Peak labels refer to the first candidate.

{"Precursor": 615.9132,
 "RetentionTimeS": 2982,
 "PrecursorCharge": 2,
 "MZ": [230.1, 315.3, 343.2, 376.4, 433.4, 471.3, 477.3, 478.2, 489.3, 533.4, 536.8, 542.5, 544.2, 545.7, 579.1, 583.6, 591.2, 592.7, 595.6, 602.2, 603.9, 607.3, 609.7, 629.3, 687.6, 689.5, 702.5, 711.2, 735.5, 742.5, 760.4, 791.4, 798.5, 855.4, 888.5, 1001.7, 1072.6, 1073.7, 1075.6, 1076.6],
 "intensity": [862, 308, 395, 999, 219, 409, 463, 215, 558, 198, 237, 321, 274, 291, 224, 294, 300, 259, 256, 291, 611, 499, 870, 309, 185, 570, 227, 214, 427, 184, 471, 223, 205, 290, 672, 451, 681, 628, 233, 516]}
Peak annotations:
mz,ion
315.3,a1
343.2,b1
376.4,y1
471.3,b2
489.3,y2
542.5,b3
602.2,y3
607.3,p-18^2
629.3,b4
689.5,y4
742.5,b5
760.4,y5
855.4,b6
888.5,y6
Interpretation: [TMT6plex]-IQASILK[TMT6plex]
Match confidence: confident, 99%
Formula: C51[13C]8H105N11[15N]2O14 | Calculated monoisotopic mass: 1229.8113 Da | Intensity explained: 40% | Cleavages seen: 6 of 6 | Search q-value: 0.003 | Precursor neutral mass: 1229.812 Da | Order not shown by the fragments: none

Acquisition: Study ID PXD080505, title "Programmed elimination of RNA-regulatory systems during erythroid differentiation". The study's record names Homo sapiens and Mus musculus. Sorted reticulocytes lysed in urea, reduced/alkylated, chloroform-methanol precipitated, Trypsin/LysC digested, TMT labeled, pooled, basic pH reversed-phase fractionated (12 fractions), nanoLC on Accucore C18, Orbitrap Lumos/Ascend with FAIMS in SPS-MS3 mode. Experimental condition: material: sorted blood reticulocytes; method: TMT multiplexed, SPS-MS3 with FAIMS; fraction: BPRP fraction 05. The proteins had been digested by trypsin. Tandem mass spectra were obtained by CID. Fragment m/z values are accurate only to about 0.5.